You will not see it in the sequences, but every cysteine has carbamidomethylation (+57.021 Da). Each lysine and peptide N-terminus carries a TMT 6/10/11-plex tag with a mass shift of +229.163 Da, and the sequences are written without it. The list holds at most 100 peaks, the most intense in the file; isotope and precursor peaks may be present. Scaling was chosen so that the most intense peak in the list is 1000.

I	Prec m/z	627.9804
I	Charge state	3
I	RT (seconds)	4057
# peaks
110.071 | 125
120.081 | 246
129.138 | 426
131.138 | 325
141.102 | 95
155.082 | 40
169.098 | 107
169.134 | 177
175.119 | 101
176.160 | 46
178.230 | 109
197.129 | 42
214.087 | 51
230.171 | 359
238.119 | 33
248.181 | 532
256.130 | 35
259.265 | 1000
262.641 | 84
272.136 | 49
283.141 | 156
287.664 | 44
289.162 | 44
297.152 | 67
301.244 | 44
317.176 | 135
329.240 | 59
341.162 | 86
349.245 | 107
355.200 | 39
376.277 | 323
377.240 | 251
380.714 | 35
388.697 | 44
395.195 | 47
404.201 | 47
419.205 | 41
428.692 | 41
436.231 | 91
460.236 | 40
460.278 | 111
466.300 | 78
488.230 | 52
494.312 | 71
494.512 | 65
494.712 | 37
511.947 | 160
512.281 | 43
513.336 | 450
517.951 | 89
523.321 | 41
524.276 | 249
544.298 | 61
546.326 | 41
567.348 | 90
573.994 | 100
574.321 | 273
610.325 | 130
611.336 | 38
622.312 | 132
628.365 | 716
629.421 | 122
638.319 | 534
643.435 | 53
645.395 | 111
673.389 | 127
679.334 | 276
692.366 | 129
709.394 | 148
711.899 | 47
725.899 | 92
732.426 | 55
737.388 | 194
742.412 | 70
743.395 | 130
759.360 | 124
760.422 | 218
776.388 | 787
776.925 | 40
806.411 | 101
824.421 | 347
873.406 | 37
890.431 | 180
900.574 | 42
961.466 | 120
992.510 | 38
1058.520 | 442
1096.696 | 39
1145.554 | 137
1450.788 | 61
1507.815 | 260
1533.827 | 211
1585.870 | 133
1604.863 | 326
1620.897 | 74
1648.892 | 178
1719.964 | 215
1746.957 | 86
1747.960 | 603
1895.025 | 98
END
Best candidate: FM(ox)NVSPANPGWFNR, 0.99
Molecular formula: C83[13C]4H125N22[15N]O22S | Calculated mass: 1880.9195 Da | Error: -0.1 ppm | Source protein: Transketolase (tkt, P45694) | Position in protein: 45-58 | Taxon: Bacillus subtilis | Observed mass: 1880.919 Da | Stretches of unproven order: none
Peaks accounted for:
| m/z | ion |
|---|---|
| 175.119 | y1 |
| 289.162 | y2 |
| 436.231 | y3 |
| 622.312 | y4 |
| 679.334 | y5 |
| 776.388 | y6 |
| 388.697 | y6++ |
| 890.431 | y7 |
| 961.466 | y8 |
| 1058.520 | y9 |
| 1145.554 | y10 |
| 377.240 | b1 |
| 524.276 | b2 |
| 638.319 | b3 |
| 737.388 | b4 |
| 824.421 | b5 |
| 992.510 | b7 |
| 272.136 | y2-NH3 |
| 419.205 | y3-NH3 |
| 759.360 | y6-NH3 |
| 873.406 | y7-NH3 |
| 460.278 | b2-CH4SO |
| 574.321 | b3-CH4SO |
| 673.389 | b4-CH4SO |
| 760.422 | b5-CH4SO |
| 806.411 | b5-H2O |
| 349.245 | a1 |
| 610.325 | a3 |
| 709.394 | a4 |
| 238.119 | internal SPA-H2O |
| 256.130 | internal SPA |
| 283.141 | internal PAN |
| 341.162 | internal PGW |
| 355.200 | internal VSPA |
| 488.230 | internal PGWF |
| 120.081 | immonium F |
| 230.171 | cleaved tag |
| 129.138 | reporter ion |
| 131.138 | reporter ion |

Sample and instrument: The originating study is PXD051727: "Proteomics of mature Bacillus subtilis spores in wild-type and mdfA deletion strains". The sample derives from Bacillus subtilis PY79. Conditions of this sample: strain: PY79; material: mature spores; extract: high pH reversed-phase peptide fraction; fraction: 8. Proteins were cut into peptides with trypsin. The experiment used Orbitrap Fusion as its mass spectrometer.